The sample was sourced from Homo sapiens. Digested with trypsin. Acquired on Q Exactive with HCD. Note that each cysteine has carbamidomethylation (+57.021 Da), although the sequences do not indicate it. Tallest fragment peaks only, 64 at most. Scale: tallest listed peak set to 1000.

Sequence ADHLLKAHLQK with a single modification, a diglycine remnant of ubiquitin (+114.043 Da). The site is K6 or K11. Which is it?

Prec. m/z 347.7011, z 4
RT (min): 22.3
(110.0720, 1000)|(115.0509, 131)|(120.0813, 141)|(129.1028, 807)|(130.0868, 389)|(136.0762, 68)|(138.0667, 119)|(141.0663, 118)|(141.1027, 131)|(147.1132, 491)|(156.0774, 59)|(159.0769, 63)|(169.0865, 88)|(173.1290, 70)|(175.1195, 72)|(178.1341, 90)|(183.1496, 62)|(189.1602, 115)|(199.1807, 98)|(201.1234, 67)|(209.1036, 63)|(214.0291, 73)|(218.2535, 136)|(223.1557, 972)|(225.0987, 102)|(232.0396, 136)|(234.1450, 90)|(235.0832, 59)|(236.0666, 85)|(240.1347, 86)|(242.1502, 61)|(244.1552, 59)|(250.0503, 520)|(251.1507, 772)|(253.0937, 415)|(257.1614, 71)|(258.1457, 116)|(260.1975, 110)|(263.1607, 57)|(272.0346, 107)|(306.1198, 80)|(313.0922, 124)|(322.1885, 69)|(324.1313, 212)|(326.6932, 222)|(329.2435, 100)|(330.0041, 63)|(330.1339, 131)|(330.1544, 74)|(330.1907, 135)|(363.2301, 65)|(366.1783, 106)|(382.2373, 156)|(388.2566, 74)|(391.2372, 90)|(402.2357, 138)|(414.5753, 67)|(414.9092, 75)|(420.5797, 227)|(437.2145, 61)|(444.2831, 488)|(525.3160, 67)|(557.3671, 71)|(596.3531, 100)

The evidence from y1 at 147.1132, y3 at 388.2566 and y5 at 596.3531 fits K6 and not K11. The site is K6, and the peptide is written ADHLLK[+114.0429]AHLQK.

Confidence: 99%
Fragment ions: 147.11 -> y1, 388.26 -> y3, 525.32 -> y4, 263.16 -> y4++, 596.35 -> y5, 324.13 -> b3, 437.21 -> b4, 129.10 -> y1-H2O, 130.09 -> y1-NH3, 257.16 -> y2-H2O, 258.15 -> y2-NH3, 306.12 -> b3-H2O, 159.08 -> a2, 322.19 -> internal-AHL, 366.18 -> internal-DHL, 110.07 -> immonium H